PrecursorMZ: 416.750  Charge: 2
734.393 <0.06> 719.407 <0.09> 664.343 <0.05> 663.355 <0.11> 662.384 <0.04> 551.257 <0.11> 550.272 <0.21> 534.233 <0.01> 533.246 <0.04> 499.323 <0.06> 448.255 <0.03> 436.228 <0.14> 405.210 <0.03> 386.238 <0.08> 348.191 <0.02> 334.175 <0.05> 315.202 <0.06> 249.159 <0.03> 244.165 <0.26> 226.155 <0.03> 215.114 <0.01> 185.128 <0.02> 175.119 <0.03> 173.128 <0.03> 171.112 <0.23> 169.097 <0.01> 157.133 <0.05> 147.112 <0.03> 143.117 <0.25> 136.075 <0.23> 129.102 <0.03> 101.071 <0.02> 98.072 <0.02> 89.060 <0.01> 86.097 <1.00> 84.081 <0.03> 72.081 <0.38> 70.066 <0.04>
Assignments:
P immonium: 70.066
K-NH3 immonium: 84.081
L/I immonium: 86.097
y1-H2O: 129.102
Y immonium: 136.075
a2: 143.117
y1: 147.112
int LA-CO: 157.133
int AP: 169.097
b2: 171.112
int LA: 185.128
y2-H2O: 226.155
y2: 244.165
y3: 315.202
b3: 334.175
int YLA: 348.191
y4: 386.238
int GYLA: 405.210
y5: 499.323
y6: 662.384
y7: 719.407
Leading candidate: LGYLAAPK - 0.99
Mods: none | Calculated monoisotopic mass: 831.4854 Da | Explained intensity: 67% | Bonds covered: 7 of 7 | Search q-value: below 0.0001 | Protein's organism: Chlamydomonas reinhardtii | Neutral mass: 831.485 Da

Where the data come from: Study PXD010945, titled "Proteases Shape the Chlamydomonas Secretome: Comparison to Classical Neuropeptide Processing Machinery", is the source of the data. The origin of the sample is Chlamydomonas reinhardtii. Sample details: material: soluble secretome of mating gametes; extract: SDS-PAGE gel slice, tryptic digest. The protein sample was treated with trypsin for digestion. The instrument was Orbitrap Fusion.